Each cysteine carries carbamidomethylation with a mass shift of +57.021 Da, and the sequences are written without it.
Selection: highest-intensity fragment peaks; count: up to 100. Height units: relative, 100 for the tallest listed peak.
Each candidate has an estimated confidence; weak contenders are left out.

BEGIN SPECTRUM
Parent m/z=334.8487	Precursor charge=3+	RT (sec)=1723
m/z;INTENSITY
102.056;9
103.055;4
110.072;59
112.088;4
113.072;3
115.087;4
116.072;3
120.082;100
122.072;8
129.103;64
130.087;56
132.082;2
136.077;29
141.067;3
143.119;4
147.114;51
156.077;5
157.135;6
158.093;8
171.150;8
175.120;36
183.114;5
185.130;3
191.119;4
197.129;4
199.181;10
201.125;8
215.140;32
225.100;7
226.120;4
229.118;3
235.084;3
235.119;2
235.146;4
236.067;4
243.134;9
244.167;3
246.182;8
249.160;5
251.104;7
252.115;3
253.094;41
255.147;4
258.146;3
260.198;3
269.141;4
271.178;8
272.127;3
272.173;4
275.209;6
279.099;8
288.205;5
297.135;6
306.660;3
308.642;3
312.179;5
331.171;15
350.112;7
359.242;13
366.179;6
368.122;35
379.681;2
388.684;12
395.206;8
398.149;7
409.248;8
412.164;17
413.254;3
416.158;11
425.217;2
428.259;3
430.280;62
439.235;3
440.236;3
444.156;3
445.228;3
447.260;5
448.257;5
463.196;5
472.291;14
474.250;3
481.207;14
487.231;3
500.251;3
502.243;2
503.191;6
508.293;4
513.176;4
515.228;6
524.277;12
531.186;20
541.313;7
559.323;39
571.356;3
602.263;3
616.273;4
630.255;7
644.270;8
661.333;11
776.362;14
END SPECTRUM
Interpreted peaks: y1 +K at 147.114, y2 +V at 246.182, y3 +Y at 409.248, y4 +D at 524.277, y5 +H at 661.333, y5^2 at 331.171, y6 +D at 776.362, y6^2 at 388.684, y7^2 +I at 445.228, y1-18 at 129.103, y1-17 at 130.087, y6-18^2 at 379.681, a2 at 199.181, int. IDH at 366.179, int. DHD at 368.122, int. HDY at 416.158, int. IDHD at 481.207, int. HDYV at 515.228, int. DHDY at 531.186, immonium H at 110.072, immonium Y at 136.077
Top hit: IIDHDYVK
Match confidence: 99%
PTMs: none; Calculated mass: 1001.5182 Da; Precursor error: +6.0 ppm; Explained intensity: 40%; Order not fixed by the main ion series: none

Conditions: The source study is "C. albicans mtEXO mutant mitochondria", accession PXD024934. The sample comes from Candida albicans. Protease: trypsin. Peptides were fragmented with HCD and the spectra were recorded on LTQ Orbitrap Elite.